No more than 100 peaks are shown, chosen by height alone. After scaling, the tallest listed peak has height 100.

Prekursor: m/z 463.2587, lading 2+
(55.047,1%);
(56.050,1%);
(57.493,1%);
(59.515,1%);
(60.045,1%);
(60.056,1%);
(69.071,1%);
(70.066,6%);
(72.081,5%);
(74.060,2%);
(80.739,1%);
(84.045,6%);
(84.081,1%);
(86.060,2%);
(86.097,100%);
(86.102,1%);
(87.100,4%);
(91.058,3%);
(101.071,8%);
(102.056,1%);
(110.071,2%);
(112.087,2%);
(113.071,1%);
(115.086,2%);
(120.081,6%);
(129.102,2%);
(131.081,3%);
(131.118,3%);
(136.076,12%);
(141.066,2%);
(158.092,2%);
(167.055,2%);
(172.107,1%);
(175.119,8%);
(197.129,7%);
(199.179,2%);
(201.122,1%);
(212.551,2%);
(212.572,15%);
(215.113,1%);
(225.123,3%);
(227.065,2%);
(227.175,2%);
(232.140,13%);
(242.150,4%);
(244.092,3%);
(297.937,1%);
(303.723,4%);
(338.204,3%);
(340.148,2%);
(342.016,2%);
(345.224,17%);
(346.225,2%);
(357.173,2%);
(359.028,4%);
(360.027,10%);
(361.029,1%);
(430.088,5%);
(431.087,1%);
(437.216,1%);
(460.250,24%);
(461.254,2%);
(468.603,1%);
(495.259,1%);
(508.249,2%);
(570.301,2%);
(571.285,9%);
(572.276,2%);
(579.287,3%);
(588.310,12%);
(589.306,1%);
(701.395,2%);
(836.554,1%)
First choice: (-17.03)-QLLQDLGR, 99%
Calculated mass: 924.5029 Da; Intensity explained: 65%; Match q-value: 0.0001; Protein match: RNA polymerase sigma factor SigA (sigA, A0A3F3GWJ7); Organism: Fructobacillus tropaeoli; Stretches of unproven order: Q1-L2
Explained peaks:
| m/z | ion |
|---|---|
| 175.119 | y1 |
| 232.140 | y2 |
| 345.224 | y3 |
| 460.250 | y4 |
| 588.310 | y5 |
| 701.395 | y6 |
| 225.123 | b2 |
| 338.204 | b3 |
| 158.092 | y1-NH3 |
| 215.113 | y2-NH3 |
| 570.301 | y5-H2O |
| 571.285 | y5-NH3 |
| 84.045 | a1 |
| 197.129 | a2 |
| 199.179 | int(LL-CO) |
| 227.175 | int(LL) |
| 242.150 | int(LQ) |
| 244.092 | int(QD) |
| 86.097 | imm L/I |
| 101.071 | imm Q |
| 112.087 | imm R-NH3 |
| 87.100 | imm L/I M+1 |
| 346.225 | y3 M+1 |
| 461.254 | y4 M+1 |

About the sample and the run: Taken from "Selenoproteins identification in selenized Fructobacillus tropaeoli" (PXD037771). The origin of the sample is Fructobacillus tropaeoli. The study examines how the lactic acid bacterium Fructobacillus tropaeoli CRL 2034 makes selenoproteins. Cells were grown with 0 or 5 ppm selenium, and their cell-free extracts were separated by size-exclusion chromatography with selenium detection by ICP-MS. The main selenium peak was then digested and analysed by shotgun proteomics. Conditions of this sample: strain: CRL 2034; material: cell-free extract; medium: MRSf; time: 24 h growth; extract: size-exclusion chromatography selenium peak fraction, trypsin digest. Proteolytic enzyme: trypsin. Instrument: Q Exactive HF, HCD.